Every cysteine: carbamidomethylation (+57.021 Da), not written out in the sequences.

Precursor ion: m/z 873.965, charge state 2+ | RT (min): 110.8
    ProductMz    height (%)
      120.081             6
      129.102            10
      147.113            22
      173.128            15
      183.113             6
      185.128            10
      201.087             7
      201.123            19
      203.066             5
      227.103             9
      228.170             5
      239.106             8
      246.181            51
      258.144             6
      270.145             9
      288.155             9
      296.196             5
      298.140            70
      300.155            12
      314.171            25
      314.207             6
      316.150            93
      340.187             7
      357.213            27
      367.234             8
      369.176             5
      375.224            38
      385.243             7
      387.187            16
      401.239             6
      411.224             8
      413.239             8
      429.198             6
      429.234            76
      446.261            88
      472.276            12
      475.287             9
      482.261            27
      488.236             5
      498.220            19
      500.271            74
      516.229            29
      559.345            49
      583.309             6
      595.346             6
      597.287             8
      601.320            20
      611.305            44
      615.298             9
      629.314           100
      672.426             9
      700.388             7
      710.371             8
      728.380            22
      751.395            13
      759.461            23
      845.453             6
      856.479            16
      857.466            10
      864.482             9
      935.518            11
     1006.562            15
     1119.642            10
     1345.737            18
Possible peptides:
1) ISSNPELAAIFESIQK (prob. 0.90)
Modified residues: none | Elemental formula: C78H127N19O26 | Explained intensity: 14% | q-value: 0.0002 | Species: Homo sapiens | Observed mass: 1745.915 Da | Peptide ends: one end was not made by the enzyme
Explained peaks:
  147.113 y1
  475.287 y4
  751.395 y6
  864.482 y7
  935.518 y8
  1006.562 y9
  1119.642 y10
  1345.737 y12
  201.123 b2
  288.155 b3
  129.102 y1-H2O
  258.144 y2-NH3
  183.113 b2-H2O
  270.145 b3-H2O
  173.128 a2
  120.081 imm. F

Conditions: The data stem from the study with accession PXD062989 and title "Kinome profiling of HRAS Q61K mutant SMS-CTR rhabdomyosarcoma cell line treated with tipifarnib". Sample origin: Homo sapiens. Experimental condition: strain: SMS-CTR; material: rhabdomyosarcoma cell line; genotype: HRAS Q61K mutant; extract: multiplexed kinase inhibitor bead enrichment. Proteolytic enzyme: trypsin. Fragmentation: HCD; instrument: Q Exactive HF.